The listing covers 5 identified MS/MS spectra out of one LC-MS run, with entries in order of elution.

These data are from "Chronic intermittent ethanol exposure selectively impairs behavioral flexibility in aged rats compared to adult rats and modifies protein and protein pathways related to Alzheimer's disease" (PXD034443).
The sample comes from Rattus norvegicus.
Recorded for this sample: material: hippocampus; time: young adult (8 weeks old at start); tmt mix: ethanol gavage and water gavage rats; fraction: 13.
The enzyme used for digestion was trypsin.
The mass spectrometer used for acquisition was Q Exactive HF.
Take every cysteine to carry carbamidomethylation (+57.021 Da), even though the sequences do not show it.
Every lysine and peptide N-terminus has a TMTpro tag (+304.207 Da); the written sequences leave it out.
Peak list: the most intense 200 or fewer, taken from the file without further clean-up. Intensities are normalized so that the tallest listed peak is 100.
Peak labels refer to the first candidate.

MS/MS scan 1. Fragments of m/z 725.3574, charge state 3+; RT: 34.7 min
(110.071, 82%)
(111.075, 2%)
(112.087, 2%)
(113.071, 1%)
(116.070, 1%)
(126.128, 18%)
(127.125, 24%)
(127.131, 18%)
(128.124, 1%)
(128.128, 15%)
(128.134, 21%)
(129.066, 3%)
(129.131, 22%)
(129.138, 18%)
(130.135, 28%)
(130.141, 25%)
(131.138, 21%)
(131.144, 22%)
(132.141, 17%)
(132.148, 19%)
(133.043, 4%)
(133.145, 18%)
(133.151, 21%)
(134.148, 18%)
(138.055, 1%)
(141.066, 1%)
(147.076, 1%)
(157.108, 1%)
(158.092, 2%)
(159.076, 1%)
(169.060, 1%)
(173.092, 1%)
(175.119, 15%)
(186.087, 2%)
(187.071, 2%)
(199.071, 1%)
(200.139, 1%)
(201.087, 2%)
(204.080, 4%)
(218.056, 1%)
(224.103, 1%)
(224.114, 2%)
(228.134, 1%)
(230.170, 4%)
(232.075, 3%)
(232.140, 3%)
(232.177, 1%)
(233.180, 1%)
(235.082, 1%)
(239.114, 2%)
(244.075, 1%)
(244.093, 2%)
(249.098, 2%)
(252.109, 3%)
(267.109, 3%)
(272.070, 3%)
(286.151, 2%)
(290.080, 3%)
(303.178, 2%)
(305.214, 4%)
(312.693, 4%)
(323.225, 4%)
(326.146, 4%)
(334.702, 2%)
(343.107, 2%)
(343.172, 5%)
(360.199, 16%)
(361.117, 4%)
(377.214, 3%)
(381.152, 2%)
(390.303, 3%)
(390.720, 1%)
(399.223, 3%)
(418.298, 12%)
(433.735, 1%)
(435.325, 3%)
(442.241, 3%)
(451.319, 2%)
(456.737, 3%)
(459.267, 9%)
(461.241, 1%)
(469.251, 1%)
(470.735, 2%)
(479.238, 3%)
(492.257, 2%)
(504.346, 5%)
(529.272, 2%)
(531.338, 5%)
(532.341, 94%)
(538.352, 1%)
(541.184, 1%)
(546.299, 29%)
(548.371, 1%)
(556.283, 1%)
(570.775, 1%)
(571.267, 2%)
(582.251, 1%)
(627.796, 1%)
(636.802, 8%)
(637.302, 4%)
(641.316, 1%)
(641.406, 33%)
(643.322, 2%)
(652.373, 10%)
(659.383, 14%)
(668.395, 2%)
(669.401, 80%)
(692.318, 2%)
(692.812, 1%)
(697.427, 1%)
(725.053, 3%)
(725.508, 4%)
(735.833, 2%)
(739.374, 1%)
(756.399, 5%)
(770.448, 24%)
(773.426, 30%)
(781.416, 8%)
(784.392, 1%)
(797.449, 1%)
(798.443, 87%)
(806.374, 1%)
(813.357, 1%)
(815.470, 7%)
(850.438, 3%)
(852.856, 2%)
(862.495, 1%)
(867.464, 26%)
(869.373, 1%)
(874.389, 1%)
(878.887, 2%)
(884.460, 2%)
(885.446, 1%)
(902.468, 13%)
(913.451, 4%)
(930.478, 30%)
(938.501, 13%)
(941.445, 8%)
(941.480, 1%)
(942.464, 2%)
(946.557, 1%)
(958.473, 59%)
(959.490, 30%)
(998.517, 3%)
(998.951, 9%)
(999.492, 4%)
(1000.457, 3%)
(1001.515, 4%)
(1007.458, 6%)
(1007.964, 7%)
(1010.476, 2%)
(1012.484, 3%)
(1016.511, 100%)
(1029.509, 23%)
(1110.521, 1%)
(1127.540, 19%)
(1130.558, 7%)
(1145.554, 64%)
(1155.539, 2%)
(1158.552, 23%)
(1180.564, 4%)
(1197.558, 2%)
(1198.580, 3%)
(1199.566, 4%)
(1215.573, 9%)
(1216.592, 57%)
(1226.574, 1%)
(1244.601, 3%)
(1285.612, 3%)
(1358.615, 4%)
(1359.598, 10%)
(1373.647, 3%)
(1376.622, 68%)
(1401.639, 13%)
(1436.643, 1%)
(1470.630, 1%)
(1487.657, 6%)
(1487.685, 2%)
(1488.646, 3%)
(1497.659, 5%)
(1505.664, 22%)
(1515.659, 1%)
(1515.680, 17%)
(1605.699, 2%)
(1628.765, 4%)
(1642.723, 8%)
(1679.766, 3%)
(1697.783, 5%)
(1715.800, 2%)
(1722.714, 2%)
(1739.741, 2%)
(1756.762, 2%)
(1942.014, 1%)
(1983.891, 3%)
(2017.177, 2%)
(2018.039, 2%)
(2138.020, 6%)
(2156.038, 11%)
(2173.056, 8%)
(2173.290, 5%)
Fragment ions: y1 175.119, y2 303.178, y3 360.199, y4 459.267, y5 546.299, y6 659.383, y7 773.426, y8 902.468, y9 959.490, y10 1016.511, y11 1145.554, y12 1216.592, y13 1376.622, y14 1505.664, y15 1642.723, y16 1756.762, y16²⁺ 878.887, b1 418.298, b2 532.341, b3 669.401, b4 798.443, b5 958.473, b6 1029.509, b7 1158.552, b8 1215.573, b9²⁺ 636.802, b10 1401.639, b11 1515.680, b12 1628.765, b13 1715.800, y1-H2O 157.108, y1-NH3 158.092, y2-NH3 286.151, y3-NH3 343.172, y4-NH3 442.241, y5-NH3 529.272, y7-NH3 756.399, y8-H2O 884.460, y8-NH3 885.446, y9-H2O 941.480, y9-NH3 942.464, y10-NH3 999.492, y11-H2O 1127.540, y12-H2O 1198.580, y12-NH3 1199.566, y13-H2O 1358.615, y13-NH3 1359.598, y14-H2O 1487.657, y15-NH3²⁺ 813.357, y16-NH3 1739.741, b3-NH3 652.373, b4-NH3 781.416, b4-H2O²⁺ 390.720, b5-NH3 941.445, b5-H2O²⁺ 470.735, b6-NH3 1012.484, b7-H2O²⁺ 570.775, b7-NH3²⁺ 571.267, b8-H2O 1197.558, b9-H2O²⁺ 627.796, b10-H2O²⁺ 692.318, b11-H2O 1497.659, b12-NH3²⁺ 806.374, b13-H2O 1697.783, a1 390.303, a2 504.346, a3 641.406, a4 770.448, a5 930.478, a6 1001.515, a7 1130.558, a10 1373.647, a11 1487.685, int(EG-CO) 159.076, int(EG-H2O) 169.060, int(AE-CO) 173.092, int(GQ) 186.087, int(EG) 187.071, int(NL-CO) 200.139, int(AE) 201.087, int(CA-CO) 204.080, int(NH-CO) 224.114, int(NL) 228.134, int(CA) 232.075, int(HE-CO) 239.114, int(EN) 244.093, int(HE-H2O) 249.098, int(NH) 252.109, int(HE) 267.109, int(EC-H2O) 272.070, int(EC) 290.080, int(ECA-H2O) 343.107, int(ECA) 361.117, int(NHE) 381.152, int(NHEC) 541.184, H immonium 110.071, R-NH3 immonium 112.087, C(cam) immonium 133.043, cleaved tag 305.214, reporter 126.128, reporter 127.125, reporter 127.131, reporter 128.124, reporter 128.128, reporter 128.134, reporter 129.131, reporter 129.138, reporter 130.135, reporter 130.141, reporter 131.138, reporter 131.144, reporter 132.141, reporter 132.148, reporter 133.145, reporter 133.151, reporter 134.148, H immonium 13C 111.075, b9²⁺ 13C 637.302
Call: LNHECAEGGENLSVGQR
Confidence: 0.99
Monoisotopic mass: 2173.0507 Da
Bond coverage: 16 of 16
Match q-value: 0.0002
Stretches of unproven order: none

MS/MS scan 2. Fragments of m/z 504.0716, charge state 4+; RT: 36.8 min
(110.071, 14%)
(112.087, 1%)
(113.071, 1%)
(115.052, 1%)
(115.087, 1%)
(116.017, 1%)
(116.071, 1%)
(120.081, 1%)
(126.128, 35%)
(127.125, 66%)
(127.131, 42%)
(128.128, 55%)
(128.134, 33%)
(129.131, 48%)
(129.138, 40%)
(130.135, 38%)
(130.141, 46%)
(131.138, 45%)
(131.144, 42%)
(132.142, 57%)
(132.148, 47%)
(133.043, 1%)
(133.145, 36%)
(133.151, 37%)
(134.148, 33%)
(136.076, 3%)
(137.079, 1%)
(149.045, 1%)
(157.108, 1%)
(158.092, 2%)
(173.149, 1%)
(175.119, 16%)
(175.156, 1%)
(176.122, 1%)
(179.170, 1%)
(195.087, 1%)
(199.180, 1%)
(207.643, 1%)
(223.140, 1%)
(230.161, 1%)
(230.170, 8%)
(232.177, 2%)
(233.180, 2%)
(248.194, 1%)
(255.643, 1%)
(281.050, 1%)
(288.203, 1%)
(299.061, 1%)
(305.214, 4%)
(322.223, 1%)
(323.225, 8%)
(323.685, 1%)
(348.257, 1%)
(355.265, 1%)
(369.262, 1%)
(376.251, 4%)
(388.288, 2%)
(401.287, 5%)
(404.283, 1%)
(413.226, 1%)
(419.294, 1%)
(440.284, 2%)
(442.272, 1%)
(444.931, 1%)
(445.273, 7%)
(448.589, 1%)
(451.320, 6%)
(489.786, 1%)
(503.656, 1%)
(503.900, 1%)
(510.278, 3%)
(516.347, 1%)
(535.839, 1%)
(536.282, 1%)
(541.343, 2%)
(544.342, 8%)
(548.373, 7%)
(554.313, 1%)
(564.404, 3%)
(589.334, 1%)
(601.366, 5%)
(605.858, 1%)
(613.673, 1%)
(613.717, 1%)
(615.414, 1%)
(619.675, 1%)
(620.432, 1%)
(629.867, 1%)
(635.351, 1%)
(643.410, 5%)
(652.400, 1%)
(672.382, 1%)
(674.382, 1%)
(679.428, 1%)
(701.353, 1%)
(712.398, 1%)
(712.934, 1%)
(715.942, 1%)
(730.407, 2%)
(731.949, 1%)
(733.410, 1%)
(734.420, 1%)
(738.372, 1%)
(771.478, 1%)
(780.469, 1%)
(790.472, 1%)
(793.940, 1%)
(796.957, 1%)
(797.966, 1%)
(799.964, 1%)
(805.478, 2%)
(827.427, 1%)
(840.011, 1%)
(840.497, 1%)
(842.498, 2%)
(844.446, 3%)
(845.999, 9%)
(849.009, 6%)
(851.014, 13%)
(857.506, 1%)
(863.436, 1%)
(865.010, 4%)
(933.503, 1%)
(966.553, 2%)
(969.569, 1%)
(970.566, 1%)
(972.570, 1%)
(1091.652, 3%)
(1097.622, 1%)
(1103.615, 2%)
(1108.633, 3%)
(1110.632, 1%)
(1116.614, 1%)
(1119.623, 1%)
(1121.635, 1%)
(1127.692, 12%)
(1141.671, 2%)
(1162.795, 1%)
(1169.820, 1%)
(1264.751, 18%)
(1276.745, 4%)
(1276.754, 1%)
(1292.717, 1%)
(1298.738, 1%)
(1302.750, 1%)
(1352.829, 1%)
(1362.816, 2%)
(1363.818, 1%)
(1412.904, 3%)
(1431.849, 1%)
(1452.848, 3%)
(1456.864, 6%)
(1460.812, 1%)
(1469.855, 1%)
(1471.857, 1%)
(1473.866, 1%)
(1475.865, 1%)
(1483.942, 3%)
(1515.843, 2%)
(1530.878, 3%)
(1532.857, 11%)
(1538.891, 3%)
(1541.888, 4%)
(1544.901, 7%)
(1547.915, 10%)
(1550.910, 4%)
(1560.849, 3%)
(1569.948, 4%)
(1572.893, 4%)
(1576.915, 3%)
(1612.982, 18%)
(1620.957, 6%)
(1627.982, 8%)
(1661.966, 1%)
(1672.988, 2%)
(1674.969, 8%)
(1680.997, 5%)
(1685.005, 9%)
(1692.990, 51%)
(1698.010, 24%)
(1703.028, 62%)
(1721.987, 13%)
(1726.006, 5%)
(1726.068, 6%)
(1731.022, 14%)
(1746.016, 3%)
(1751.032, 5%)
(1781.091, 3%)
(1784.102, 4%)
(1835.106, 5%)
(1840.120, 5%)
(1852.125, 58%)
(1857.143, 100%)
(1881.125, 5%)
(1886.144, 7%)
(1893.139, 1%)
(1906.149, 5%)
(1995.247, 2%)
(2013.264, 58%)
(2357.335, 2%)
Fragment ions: y1 175.119, y2 288.203, y3 401.287, y5 601.366, y6 730.407, y7 844.446, y8 1276.745, b1²⁺ 369.262, b2 1169.820, b4 1412.904, b5 1483.942, b6 1612.982, b7 1726.068, b8³⁺ 613.717, y1-H2O 157.108, y1-NH3 158.092, y6-H2O 712.398, y7-NH3 827.427, prec 2013.264, R-NH3 immonium 112.087, cleaved tag 305.214, reporter 126.128, reporter 127.125, reporter 127.131, reporter 128.128, reporter 128.134, reporter 129.131, reporter 129.138, reporter 130.135, reporter 130.141, reporter 131.138, reporter 131.144, reporter 132.142, reporter 132.148, reporter 133.145, reporter 133.151, reporter 134.148, y1 13C 176.122
Call: KKNEAELLR
Confidence: 0.90
Monoisotopic mass: 2012.2564 Da
Bond coverage: 8 of 8
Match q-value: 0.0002
Stretches of unproven order: none

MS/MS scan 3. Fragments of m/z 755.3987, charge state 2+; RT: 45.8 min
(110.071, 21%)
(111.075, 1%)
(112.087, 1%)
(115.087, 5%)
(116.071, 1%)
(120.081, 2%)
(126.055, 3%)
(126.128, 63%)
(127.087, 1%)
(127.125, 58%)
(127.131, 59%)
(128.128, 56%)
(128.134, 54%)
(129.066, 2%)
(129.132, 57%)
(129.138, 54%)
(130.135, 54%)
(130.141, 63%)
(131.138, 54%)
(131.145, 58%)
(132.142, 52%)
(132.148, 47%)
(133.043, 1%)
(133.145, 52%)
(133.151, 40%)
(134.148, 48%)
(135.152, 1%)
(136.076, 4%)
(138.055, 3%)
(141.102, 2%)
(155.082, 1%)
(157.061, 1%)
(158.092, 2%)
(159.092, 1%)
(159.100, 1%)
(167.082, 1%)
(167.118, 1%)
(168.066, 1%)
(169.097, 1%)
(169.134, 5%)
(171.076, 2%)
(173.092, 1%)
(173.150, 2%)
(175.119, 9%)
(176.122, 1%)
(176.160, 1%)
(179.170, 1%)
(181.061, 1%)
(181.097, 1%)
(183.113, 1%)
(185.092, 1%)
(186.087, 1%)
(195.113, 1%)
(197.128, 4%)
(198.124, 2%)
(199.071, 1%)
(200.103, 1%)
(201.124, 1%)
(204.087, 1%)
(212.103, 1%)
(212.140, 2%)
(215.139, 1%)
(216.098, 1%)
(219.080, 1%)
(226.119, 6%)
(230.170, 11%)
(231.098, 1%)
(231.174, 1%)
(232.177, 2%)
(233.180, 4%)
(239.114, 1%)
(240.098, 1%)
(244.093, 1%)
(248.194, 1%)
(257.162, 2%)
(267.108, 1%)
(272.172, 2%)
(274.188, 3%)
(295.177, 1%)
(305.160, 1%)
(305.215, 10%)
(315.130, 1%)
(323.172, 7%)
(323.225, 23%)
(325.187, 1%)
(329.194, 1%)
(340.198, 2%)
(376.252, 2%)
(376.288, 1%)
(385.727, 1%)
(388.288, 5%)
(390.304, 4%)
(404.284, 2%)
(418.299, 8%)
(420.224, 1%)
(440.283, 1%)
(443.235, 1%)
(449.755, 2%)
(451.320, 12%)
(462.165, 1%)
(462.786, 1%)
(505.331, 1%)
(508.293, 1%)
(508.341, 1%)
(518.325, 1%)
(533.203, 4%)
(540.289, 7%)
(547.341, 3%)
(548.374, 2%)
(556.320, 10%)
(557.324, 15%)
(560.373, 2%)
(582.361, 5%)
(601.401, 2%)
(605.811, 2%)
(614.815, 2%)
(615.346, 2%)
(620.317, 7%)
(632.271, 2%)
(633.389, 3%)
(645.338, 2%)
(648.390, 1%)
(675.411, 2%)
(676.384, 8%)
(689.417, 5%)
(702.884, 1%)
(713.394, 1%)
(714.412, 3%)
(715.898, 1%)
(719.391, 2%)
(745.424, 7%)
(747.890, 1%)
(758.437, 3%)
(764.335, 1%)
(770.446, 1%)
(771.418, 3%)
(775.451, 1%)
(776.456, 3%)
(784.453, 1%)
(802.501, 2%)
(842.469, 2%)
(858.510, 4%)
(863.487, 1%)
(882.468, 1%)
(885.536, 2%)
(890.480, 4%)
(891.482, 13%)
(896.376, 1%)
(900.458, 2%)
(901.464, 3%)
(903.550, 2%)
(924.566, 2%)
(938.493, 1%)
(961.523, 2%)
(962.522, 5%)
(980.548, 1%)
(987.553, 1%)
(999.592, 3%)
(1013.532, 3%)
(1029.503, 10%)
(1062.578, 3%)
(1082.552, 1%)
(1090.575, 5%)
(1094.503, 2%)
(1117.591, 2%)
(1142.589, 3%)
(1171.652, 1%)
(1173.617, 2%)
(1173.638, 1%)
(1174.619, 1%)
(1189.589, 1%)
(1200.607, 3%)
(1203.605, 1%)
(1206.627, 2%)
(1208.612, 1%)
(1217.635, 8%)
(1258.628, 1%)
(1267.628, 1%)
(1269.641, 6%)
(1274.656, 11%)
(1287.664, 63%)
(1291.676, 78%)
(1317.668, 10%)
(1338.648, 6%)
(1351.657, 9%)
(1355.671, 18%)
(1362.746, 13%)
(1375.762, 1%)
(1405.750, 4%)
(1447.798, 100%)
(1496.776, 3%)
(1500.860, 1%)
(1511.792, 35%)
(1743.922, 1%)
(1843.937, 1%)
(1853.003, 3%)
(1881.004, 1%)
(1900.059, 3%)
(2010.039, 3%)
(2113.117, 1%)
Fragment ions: y1 175.119, y2 274.188, y5 620.317, b1 418.299, b2 547.341, b3 676.384, b4 775.451, b5 890.480, b6 961.523, y1-NH3 158.092, y2-NH3 257.162, y5-CH4SO 556.320, b9-H2O 1317.668, a1 390.304, a3 648.390, R-NH3 immonium 112.087, cleaved tag 305.215, reporter 126.128, reporter 127.125, reporter 127.131, reporter 128.128, reporter 128.134, reporter 129.132, reporter 129.138, reporter 130.135, reporter 130.141, reporter 131.138, reporter 131.145, reporter 132.142, reporter 132.148, reporter 133.145, reporter 133.151, reporter 134.148, reporter 135.152, y1 13C 176.122
Call: IEEVDAQM[+15.9949]VR
Confidence: 0.90
Monoisotopic mass: 1508.7829 Da
Bond coverage: 8 of 9
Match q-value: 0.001
Stretches of unproven order: Q7-M8

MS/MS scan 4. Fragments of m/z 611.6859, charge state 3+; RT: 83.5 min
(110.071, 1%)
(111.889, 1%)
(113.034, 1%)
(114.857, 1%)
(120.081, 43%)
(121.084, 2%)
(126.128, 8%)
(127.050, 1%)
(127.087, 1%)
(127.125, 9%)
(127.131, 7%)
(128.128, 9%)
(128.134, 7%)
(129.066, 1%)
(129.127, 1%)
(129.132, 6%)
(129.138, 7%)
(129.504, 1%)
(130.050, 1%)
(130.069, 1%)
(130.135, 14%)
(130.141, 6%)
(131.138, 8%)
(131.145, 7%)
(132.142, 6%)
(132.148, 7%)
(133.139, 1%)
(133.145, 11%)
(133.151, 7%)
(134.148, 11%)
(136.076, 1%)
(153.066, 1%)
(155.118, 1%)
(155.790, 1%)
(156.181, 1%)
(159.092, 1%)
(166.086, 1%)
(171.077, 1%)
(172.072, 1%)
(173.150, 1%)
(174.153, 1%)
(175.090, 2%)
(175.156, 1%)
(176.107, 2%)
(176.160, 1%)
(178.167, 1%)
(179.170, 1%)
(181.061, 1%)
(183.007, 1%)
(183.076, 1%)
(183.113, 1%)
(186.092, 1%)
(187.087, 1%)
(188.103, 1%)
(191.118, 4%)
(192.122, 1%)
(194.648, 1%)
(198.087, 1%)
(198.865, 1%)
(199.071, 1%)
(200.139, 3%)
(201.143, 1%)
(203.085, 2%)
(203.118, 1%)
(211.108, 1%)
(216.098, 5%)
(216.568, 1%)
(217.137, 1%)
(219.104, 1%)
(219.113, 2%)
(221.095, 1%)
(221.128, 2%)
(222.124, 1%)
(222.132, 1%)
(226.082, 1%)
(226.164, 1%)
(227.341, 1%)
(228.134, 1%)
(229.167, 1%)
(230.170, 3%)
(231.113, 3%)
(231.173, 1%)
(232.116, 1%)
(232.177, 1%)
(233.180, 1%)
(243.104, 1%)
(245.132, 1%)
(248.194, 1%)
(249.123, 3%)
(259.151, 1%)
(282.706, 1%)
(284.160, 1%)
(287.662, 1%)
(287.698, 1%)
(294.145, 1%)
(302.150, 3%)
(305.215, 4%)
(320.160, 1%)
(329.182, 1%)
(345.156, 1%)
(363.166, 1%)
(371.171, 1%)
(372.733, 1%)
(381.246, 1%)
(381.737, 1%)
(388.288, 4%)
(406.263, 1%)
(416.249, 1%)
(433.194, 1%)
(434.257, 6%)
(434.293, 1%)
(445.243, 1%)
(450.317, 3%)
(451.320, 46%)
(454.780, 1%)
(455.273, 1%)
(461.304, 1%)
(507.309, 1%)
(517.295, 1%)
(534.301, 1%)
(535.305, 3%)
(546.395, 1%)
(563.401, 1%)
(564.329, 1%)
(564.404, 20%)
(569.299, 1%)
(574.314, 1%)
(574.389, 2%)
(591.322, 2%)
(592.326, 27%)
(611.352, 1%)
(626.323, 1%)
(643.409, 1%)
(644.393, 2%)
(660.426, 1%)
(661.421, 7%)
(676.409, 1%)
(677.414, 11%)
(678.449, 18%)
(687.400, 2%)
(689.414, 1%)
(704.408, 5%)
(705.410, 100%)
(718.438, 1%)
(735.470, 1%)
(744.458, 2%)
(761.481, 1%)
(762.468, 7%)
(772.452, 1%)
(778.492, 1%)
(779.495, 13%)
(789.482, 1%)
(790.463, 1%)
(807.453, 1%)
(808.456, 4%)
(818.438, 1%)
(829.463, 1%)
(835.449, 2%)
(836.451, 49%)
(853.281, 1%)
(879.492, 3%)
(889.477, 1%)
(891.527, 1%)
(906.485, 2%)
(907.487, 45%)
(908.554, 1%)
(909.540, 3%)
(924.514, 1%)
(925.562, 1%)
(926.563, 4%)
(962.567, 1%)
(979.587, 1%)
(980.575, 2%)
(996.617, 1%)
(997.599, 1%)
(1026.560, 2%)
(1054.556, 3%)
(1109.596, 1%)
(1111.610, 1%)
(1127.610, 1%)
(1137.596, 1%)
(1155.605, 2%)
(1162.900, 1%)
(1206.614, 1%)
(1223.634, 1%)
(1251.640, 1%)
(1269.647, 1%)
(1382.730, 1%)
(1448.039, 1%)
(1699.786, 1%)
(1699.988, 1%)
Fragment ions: y1 451.320, y1²⁺ 226.164, y2 564.404, y2²⁺ 282.706, y3 678.449, y4 779.495, y5 926.563, y6 997.599, b1 434.257, b2 535.305, b3 592.326, b4 705.410, b5 836.451, b6 907.487, b7 1054.556, b8 1155.605, b9 1269.647, b10 1382.730, y1-NH3 434.293, y2-H2O 546.395, y3-NH3 661.421, y4-H2O 761.481, y4-NH3 762.468, y4-H2O²⁺ 381.246, y4-NH3²⁺ 381.737, y5-H2O 908.554, y5-NH3 909.540, y5-H2O²⁺ 454.780, y5-NH3²⁺ 455.273, y6-H2O 979.587, y6-NH3 980.575, y7-NH3 1111.610, b2-H2O 517.295, b3-H2O 574.314, b4-H2O 687.400, b5-H2O 818.438, b6-H2O 889.477, b8-H2O 1137.596, b9-H2O 1251.640, a1 406.263, a2 507.309, a3 564.329, a4 677.414, a5 808.456, a6 879.492, a7 1026.560, a8 1127.610, int(MA-CO) 175.090, int(TN-CO) 188.103, int(AF-CO) 191.118, int(TN-H2O) 198.087, int(NL-CO) 200.139, int(MA) 203.085, int(TN) 216.098, int(LM-CO) 217.137, int(AF) 219.113, int(FT-CO) 221.128, int(NL) 228.134, int(FT-H2O) 231.113, int(LM) 245.132, int(FT) 249.123, int(AFT-H2O) 302.150, int(AFT) 320.160, int(TNL) 329.182, int(FTN-H2O) 345.156, int(FTN) 363.166, F immonium 120.081, cleaved tag 305.215, reporter 126.128, reporter 127.125, reporter 127.131, reporter 128.128, reporter 128.134, reporter 129.127, reporter 129.132, reporter 129.138, reporter 130.135, reporter 130.141, reporter 131.138, reporter 131.145, reporter 132.142, reporter 132.148, reporter 133.139, reporter 133.145, reporter 133.151, reporter 134.148, F immonium 13C 121.084, int(AF-CO) 13C 192.122, int(NL-CO) 13C 201.143, int(FT-CO) 13C 222.132, int(FT-H2O) 13C 232.116
Call: ETGLMAFTNLK
Confidence: 0.99
Monoisotopic mass: 1832.0363 Da
Bond coverage: 10 of 10
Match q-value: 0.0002
Stretches of unproven order: none

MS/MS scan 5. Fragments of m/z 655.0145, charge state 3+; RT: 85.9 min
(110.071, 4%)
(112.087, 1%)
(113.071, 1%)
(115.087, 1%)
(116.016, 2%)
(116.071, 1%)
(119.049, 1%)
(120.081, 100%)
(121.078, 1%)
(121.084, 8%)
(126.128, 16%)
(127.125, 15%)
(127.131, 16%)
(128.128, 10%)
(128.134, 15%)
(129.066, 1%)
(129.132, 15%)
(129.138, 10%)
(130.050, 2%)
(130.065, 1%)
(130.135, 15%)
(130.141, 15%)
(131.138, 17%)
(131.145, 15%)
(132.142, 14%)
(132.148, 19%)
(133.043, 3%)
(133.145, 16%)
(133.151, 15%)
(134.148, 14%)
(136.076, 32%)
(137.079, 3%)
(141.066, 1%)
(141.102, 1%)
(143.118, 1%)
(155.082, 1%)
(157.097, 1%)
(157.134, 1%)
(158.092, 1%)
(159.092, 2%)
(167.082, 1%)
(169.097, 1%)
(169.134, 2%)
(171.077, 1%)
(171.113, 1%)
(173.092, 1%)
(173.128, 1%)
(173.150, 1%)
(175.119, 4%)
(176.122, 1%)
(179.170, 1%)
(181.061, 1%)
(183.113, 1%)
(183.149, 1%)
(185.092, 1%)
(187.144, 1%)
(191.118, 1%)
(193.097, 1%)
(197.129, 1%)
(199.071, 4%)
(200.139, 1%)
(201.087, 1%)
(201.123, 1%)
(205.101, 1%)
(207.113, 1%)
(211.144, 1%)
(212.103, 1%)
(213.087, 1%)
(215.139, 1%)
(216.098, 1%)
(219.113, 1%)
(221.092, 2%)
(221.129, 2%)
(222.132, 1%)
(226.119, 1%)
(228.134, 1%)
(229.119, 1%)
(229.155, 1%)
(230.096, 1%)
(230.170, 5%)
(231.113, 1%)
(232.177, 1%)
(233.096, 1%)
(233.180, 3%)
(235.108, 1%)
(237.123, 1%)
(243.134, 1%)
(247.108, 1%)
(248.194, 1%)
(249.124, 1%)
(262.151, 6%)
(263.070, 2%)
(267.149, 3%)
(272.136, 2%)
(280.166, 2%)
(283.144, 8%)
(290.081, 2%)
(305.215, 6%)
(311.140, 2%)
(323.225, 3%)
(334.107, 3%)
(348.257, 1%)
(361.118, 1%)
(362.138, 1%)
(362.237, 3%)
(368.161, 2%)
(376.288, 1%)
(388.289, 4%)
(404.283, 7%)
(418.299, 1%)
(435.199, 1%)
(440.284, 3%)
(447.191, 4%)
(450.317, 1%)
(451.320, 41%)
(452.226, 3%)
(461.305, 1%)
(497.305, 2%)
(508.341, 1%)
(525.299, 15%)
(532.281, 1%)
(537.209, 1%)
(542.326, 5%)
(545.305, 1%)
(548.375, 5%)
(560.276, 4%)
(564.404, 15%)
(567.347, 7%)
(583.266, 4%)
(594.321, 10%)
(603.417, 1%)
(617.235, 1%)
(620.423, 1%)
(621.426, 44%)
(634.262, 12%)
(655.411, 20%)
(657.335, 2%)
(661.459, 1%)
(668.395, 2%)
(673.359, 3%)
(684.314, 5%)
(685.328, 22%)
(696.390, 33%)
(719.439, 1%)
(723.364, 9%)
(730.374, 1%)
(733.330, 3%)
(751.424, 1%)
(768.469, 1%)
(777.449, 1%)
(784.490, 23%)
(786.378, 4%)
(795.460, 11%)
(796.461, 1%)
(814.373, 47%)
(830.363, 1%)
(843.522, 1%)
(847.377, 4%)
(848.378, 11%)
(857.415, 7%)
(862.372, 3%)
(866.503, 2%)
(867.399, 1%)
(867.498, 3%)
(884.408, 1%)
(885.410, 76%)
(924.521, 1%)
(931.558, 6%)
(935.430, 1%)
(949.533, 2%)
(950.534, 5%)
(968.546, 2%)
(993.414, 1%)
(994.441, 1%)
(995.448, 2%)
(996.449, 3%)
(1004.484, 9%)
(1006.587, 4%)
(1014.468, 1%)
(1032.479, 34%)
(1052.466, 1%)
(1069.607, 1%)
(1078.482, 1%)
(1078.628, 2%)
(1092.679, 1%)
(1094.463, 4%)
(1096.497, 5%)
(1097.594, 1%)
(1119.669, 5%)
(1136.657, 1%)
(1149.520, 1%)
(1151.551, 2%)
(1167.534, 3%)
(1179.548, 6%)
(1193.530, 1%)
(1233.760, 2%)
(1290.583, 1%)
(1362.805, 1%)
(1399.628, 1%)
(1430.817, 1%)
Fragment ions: y1 451.320, y2 564.404, y3 621.426, y4 784.490, y5 931.558, y6 1078.628, b1 362.237, b2 525.299, b3 685.328, b4 814.373, b5 885.410, b6 1032.479, b7 1179.548, b9 1399.628, y3-H2O 603.417, b5-H2O 867.399, b6-H2O 1014.468, a2 497.305, a3 657.335, a4 786.378, a5 857.415, a6 1004.484, a7 1151.551, int(GL-CO) 143.118, int(GL) 171.113, int(EA-CO) 173.092, int(AF-CO) 191.118, int(YG-CO) 193.097, int(EA) 201.087, int(AF) 219.113, int(YG) 221.092, int(FY-CO) 283.144, int(CE) 290.081, int(FY) 311.140, int(CEA) 361.118, int(FYG) 368.161, F immonium 120.081, C(cam) immonium 133.043, Y immonium 136.076, cleaved tag 305.215, reporter 126.128, reporter 127.125, reporter 127.131, reporter 128.128, reporter 128.134, reporter 129.132, reporter 129.138, reporter 130.135, reporter 130.141, reporter 131.138, reporter 131.145, reporter 132.142, reporter 132.148, reporter 133.145, reporter 133.151, reporter 134.148, F immonium 13C 121.084, Y immonium 13C 137.079
Call: GYCEAFFYGLK
Confidence: 0.99
Monoisotopic mass: 1962.0207 Da
Bond coverage: 10 of 10
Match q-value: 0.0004
Stretches of unproven order: none